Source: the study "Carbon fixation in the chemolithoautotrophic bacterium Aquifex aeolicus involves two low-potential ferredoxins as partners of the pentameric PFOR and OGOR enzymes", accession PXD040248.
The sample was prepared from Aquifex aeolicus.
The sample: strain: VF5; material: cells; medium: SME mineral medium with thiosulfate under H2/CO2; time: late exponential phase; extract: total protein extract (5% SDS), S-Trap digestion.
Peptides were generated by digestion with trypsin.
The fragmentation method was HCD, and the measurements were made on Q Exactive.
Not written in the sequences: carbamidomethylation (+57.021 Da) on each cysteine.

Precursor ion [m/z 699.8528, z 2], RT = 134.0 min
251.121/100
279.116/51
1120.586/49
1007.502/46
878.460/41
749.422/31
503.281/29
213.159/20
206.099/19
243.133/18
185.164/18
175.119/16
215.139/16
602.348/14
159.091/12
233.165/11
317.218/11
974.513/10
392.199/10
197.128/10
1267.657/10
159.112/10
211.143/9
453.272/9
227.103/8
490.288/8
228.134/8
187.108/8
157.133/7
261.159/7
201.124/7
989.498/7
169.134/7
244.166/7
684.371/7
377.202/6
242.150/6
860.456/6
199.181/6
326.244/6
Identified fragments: 317.218 is y(3), 503.281 is y(5), 602.348 is y(6), 749.422 is y(7), 878.460 is y(8), 1007.502 is y(9), 1120.586 is y(10), 1267.657 is y(11), 279.116 is b(2), 392.199 is b(3), 860.456 is y(8)-H2O, 989.498 is y(9)-H2O, 251.121 is a(2), 215.139 is LE-CO internal, 233.165 is FL-CO internal, 243.133 is LE internal, 261.159 is FL internal
Candidate sequences: {"MFLEEFVGEGIK": "near certain"}
Formula: C65H99N13O19S
Theoretical neutral mass: 1397.6901 Da
Explained intensity: 67%
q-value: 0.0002
Protein match: Probable cytosol aminopeptidase (pepA, O67868)
Location: 440-451
Observed mass: 1397.691 Da
Peptide ends: one end was not made by the enzyme
Order taken from the database: G8-E9, G10-K12